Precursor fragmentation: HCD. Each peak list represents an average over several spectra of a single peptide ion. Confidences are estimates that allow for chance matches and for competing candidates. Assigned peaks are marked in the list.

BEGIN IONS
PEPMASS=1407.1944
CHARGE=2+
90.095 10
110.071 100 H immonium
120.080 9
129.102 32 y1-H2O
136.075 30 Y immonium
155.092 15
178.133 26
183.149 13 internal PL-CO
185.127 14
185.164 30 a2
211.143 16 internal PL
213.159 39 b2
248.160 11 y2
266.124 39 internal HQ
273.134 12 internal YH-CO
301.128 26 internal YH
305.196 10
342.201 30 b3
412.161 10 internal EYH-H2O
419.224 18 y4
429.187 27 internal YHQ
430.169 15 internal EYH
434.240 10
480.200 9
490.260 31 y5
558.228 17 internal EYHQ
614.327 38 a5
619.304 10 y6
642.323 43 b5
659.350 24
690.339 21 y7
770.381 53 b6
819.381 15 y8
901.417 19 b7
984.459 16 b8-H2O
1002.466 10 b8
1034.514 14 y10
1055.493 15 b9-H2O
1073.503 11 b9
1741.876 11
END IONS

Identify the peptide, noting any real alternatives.
1. LVEYHQMTAPLIGYYSKEAEAGNTK | 99%